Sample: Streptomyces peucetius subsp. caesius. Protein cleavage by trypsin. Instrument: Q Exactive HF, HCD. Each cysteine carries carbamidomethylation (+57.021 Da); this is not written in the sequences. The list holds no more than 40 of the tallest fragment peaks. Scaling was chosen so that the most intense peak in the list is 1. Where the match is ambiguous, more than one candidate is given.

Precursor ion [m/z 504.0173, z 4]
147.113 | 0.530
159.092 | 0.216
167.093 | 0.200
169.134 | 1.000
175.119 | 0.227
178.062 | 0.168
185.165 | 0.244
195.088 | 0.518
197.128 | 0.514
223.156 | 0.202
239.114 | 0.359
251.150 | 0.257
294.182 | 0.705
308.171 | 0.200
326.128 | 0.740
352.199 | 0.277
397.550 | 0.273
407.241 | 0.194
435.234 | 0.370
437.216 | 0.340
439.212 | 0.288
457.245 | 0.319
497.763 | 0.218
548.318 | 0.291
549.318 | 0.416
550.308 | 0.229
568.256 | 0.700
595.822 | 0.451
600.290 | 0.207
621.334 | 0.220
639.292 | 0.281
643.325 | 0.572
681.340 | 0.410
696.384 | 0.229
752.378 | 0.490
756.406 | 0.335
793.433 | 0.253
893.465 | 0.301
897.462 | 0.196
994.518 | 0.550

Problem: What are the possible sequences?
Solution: MGHIELAAPVTHIWYFK
Conf.: very high

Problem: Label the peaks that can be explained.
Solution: 147.113 -> y1; 294.182 -> y2; 457.245 -> y3; 643.325 -> y4; 756.406 -> y5; 893.465 -> y6; 994.518 -> y7; 497.763 -> y7(2+); 595.822 -> y9(2+); 397.550 -> y9(3+); 326.128 -> b3; 439.212 -> b4; 568.256 -> b5; 681.340 -> b6; 752.378 -> b7; 167.093 -> internal GH-CO; 169.134 -> internal PV-CO; 195.088 -> internal GH; 197.128 -> internal PV; 223.156 -> internal HI-CO; 239.114 -> internal TH; 251.150 -> internal HI; 308.171 -> internal GHI; 352.199 -> internal THI; 435.234 -> internal PVTH; 437.216 -> internal GHIE; 548.318 -> internal PVTHI; 600.290 -> internal HIWY; 159.092 -> immonium W

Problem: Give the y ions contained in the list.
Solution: y1, y2, y3, y4, y5, y6, y7 and y9.